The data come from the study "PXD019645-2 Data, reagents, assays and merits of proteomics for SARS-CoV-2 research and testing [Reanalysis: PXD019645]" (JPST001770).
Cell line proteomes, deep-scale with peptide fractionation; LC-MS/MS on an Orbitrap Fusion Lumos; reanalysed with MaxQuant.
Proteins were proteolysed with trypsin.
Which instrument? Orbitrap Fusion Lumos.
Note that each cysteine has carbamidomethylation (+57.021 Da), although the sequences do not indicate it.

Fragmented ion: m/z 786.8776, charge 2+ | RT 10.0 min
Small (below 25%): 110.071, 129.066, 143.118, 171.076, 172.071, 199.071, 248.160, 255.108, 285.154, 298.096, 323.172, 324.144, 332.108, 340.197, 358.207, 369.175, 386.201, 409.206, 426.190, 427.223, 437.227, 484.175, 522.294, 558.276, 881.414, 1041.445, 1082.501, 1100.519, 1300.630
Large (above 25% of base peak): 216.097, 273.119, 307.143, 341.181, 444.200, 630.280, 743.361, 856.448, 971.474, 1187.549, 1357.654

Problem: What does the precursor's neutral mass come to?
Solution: From (m/z − 1.00728) × 2 we get 1571.741 Da.

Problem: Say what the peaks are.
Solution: 307.143 y2 +CK, 444.200 y3 +H, 630.280 y4 +W, 743.361 y5 +I, 856.448 y6 +L, 971.474 y7 +D, 1100.519 y8 +E, 1187.549 y9 +S, 1300.630 y10 +L, 1357.654 y11 +G, 216.097 b2 +TN, 273.119 b3 +G, 386.201 b4 +L, 426.190 y3-H2O, 1082.501 y8-H2O, 199.071 b2-NH3, 255.108 b3-H2O, 369.175 b4-NH3, 358.207 a4, 172.071 int(NG), 285.154 int(NGL), 298.096 int(HC), 324.144 int(WH), 332.108 int(SED), 437.227 int(IWH), 484.175 int(WHC), 110.071 Imm-H

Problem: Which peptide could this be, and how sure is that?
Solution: TNGLSEDLIWHCK
Reliability: 0.99